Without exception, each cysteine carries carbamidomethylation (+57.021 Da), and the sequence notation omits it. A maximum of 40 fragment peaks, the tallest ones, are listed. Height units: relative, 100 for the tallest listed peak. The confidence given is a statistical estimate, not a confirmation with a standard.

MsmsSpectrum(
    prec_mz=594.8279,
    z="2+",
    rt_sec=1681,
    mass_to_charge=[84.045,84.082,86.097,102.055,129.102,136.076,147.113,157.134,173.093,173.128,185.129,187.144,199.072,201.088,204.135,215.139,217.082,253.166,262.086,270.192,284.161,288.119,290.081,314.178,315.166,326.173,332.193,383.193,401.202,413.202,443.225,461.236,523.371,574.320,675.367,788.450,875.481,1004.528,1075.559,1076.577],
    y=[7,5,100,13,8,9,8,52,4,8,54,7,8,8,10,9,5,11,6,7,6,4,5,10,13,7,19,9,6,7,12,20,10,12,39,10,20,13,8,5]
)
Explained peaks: Imm-E-H2O 84.045, Imm-K-NH3 84.082, Imm-L/I 86.097, Imm-E 102.055, y1-H2O 129.102, y1 147.113, a2 157.134, int(AE-CO) 173.093, b2 185.129, int(IT-CO) 187.144, int(ES-H2O) 199.072, int(AE) 201.088, y2 204.135, int(IT) 215.139, int(ES) 217.082, int(AES) 288.119, y3-NH3 315.166, y3 332.193, b4-H2O 383.193, b4 401.202, y4-H2O 443.225, y4 461.236, y5 574.320, y6 675.367, y7 788.450, y8 875.481, y9 1004.528, y10 1075.559
Ranking:
- LAESITIEQGK | high
Modifications: none | Chemical formula: C51H89N13O19 | Calculated monoisotopic mass: 1187.6398 Da | Precursor error: +1.2 ppm | Cleavages seen: 10 of 10 | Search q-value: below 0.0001 | Precursor neutral mass: 1187.641 Da

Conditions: Proteins were cut into peptides with trypsin. Fragmentation mode: HCD.